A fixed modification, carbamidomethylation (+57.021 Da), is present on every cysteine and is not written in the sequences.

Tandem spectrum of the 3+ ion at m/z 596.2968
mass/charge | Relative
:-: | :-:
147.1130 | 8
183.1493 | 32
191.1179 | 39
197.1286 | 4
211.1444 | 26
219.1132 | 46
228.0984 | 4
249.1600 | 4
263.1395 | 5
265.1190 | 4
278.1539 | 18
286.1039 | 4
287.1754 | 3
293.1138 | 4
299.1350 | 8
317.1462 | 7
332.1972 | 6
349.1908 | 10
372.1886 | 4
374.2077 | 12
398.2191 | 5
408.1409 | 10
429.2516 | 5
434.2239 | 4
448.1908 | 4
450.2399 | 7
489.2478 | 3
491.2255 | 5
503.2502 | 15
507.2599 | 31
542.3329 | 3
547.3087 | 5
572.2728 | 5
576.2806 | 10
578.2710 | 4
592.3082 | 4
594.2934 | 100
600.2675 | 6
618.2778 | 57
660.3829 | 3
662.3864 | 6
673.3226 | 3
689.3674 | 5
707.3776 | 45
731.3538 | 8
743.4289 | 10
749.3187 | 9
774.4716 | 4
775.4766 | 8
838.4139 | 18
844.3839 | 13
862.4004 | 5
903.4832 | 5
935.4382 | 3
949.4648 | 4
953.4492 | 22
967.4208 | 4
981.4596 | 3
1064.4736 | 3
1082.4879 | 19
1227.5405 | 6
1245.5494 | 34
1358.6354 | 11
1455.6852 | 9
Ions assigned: 147.11 y1 +K | 278.15 y2 +M | 349.19 y3 +A | 450.24 y4 +T | 507.26 y5 +G | 594.29 y6 +S | 707.38 y7 +L | 838.41 y8 +M | 953.45 y9 +N(+0.98) | 1082.49 y10 +E | 1245.55 y11 +Y | 1358.64 y12 +L | 1455.69 y13 +P | 219.11 b2 +AF | 332.20 b3 +I | 429.25 b4 +P | 542.33 b5 +L | 949.46 b8 +YEN(+0.98) | 489.25 y5-18 | 576.28 y6-18 | 689.37 y7-18 | 935.44 y9-18 | 1064.47 y10-18 | 1227.54 y11-18 | 191.12 a2 | 183.15 internal-IP-28 | 211.14 internal-IP | 265.12 internal-YE-28 | 293.11 internal-YE | 317.15 internal-SGTA | 374.21 internal-PLY | 408.14 internal-YEN(+0.98) | 503.25 internal-PLYE | 618.28 internal-PLYEN(+0.98) | 749.32 internal-PLYEN(+0.98)M
Top candidate: AFIPLYEN(+0.98)MLSGTAMK
Certainty: confident
Other contenders: nothing close
Chemical formula: C81H127N17O24S2 | Error: +0.2 ppm | Matched intensity: 81% | Bond coverage: 14 of 15 | From protein: Cytosol aminopeptidase (g.23098, A0A1B6G7K8) | Protein positions: 317-332

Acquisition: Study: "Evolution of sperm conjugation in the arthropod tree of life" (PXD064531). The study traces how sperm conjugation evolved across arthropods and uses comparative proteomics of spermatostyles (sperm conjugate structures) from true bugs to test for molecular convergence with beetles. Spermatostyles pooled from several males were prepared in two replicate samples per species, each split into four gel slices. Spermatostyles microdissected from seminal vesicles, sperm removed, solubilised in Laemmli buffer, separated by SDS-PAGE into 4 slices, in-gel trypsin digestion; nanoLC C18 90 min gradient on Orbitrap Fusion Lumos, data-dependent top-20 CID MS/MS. Digest: trypsin. Acquired on Orbitrap Fusion Lumos.